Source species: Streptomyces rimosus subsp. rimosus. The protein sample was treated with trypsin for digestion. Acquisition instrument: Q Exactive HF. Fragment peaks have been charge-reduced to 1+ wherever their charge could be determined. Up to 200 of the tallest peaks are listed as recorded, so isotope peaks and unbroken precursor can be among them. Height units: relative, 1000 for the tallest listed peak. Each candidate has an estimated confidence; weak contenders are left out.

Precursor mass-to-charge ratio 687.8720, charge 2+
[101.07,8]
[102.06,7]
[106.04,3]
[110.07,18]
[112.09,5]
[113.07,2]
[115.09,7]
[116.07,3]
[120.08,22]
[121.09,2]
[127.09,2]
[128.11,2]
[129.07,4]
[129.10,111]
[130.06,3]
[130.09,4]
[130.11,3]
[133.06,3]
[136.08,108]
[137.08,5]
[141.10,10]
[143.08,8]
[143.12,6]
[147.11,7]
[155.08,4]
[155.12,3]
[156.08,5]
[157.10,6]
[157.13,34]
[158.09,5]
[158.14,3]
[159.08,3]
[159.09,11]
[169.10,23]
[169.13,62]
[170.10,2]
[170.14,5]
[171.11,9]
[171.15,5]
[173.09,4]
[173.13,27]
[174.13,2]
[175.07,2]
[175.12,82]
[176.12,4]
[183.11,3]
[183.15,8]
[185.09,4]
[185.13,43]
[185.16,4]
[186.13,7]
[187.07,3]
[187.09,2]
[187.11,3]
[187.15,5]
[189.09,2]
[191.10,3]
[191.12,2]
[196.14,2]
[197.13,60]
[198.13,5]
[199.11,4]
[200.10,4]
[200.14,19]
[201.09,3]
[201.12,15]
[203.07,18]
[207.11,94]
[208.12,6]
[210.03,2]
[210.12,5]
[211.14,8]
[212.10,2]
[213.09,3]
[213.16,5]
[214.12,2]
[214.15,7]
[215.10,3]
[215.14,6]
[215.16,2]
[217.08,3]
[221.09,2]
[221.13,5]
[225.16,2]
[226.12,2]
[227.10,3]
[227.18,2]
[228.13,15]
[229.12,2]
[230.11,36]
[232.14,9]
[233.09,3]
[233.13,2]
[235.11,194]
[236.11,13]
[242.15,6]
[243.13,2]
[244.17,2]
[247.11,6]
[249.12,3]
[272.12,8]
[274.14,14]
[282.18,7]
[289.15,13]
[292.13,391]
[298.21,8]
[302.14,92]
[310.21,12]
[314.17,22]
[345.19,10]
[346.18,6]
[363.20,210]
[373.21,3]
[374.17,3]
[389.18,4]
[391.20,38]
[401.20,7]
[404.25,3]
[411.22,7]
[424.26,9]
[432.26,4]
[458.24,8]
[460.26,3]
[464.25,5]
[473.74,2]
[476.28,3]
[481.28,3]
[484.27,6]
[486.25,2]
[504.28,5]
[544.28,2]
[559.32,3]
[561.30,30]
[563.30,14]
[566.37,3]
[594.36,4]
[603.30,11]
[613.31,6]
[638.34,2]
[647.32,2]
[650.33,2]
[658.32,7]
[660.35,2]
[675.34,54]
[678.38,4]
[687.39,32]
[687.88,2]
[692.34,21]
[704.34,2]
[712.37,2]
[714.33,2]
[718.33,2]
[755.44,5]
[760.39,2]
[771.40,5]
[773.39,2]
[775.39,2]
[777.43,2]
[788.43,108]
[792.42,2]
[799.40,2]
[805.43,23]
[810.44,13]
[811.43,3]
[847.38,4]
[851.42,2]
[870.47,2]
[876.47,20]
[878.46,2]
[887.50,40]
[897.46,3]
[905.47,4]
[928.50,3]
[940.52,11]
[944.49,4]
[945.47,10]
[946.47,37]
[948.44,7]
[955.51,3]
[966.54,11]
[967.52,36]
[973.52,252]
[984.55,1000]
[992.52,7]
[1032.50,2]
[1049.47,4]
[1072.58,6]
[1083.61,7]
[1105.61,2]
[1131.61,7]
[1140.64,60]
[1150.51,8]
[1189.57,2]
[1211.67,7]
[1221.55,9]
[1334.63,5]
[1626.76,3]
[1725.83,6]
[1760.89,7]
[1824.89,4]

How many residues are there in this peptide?
A total of 13 residues.

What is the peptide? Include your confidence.
YAGVPVLNGLTDR, firm, 99%

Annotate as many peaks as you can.
internal AG-CO = 101.07, immonium R-NH3 = 112.09, internal AG = 129.07, internal GV-CO = 129.10, internal GV-CO isotope = 130.11, immonium Y = 136.08, immonium Y isotope = 137.08, internal GL-CO = 143.12, internal GV = 157.10, y1-NH3 = 158.09, internal VP-CO = 169.13, internal VP-CO isotope = 170.14, internal GL = 171.11, y1 = 175.12, y1 isotope = 176.12, internal VL-CO = 185.16, internal LT-CO = 187.15, internal TD-CO = 189.09, internal VP = 197.13, internal VP isotope = 198.13, internal LN-CO = 200.14, a2 = 207.11, a2 isotope = 208.12, internal VL = 213.16, internal LT = 215.14, internal TD = 217.08, internal LN = 228.13, b2 = 235.11, b2 isotope = 236.11, b3 = 292.13, internal PVL = 310.21, a4 = 363.20, y3-NH3 = 374.17, b4 = 391.20, internal PVLN = 424.26, internal PVLNG = 481.28, y9-NH3++ = 484.27, y4 = 504.28, y5-NH3 = 544.28, y5 = 561.30, internal PVLNGL = 594.36, y6-NH3 = 658.32, y6 = 675.34, y7-NH3 = 771.40, y7 = 788.43, y8-NH3 = 870.47, y8 = 887.50, b10-H2O = 966.54, b10-NH3 = 967.52, b10 = 984.55, y10 = 1083.61, y11 = 1140.64, y12 = 1211.67

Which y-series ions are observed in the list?
y1, y4, y5, y6, y7, y8, y10, y11 and y12.

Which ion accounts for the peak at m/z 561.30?
The ion at m/z 561.30 is y5, corresponding to the last 5 residues (GLTDR), charge 1+.